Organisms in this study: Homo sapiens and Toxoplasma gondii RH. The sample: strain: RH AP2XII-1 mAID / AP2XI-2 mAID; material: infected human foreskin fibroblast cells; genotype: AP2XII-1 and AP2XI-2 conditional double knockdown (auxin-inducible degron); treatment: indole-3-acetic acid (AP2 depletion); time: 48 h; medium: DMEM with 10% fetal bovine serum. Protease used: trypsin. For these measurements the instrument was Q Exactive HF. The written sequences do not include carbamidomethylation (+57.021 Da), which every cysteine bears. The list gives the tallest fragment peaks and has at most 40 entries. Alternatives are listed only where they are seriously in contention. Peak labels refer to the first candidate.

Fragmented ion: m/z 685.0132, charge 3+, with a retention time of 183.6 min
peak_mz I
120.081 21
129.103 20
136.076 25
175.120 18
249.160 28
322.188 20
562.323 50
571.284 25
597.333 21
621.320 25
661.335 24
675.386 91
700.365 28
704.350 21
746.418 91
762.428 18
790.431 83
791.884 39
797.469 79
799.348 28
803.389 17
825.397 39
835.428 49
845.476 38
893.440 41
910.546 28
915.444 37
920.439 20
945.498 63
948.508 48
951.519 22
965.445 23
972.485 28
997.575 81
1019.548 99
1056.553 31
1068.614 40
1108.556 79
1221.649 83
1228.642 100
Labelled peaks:
175.120 y1 +R
797.469 y7
910.546 y8 +L
997.575 y9 +S
1068.614 y10 +A
1228.642 y11 +C
945.498 y17²⁺
249.160 a2
120.081 immonium F
136.076 immonium Y
Proposed sequence: YISNFEACASLIGLTHTR - 90%
Modifications: only the fixed ones
Elemental formula: C90H141N25O28S
Calculated monoisotopic mass: 2052.0099 Da
Share of listed intensity explained: 28%
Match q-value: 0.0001
Taxon: Toxoplasma gondii
Order not fixed by the main ion series: I2-A7, I12-T17